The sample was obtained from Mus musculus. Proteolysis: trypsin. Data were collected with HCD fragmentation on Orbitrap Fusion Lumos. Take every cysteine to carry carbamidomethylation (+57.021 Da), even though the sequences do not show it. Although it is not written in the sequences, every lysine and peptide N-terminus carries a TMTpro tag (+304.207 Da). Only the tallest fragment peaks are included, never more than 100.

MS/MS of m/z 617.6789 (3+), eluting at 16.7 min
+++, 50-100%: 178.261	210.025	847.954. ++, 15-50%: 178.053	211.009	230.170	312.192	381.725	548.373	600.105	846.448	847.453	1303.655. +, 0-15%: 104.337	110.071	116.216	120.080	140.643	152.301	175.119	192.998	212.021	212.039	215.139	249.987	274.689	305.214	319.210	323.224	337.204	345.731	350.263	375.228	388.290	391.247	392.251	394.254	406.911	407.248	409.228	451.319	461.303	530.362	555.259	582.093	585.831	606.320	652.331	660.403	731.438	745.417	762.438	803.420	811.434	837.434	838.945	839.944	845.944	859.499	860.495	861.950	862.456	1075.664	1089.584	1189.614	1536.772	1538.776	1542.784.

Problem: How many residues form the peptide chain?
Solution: It contains 11 residues.

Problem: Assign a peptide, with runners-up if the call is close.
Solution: VSRDPSNENPK, probability 0.95

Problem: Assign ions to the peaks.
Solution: 451.32 y1 | 548.37 y2 | 274.69 y2(2+) | 1089.58 y7 | 762.44 b4 | 381.73 b4(2+) | 859.50 b5 | 1189.61 b8 | 1303.66 b9 | 652.33 b9(2+) | 530.36 y2-H2O | 745.42 b4-NH3 | 305.21 intact tag

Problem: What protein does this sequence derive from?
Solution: Antiviral innate immune response receptor RIG-I (Rigi, Q6Q899), residues 601 to 611.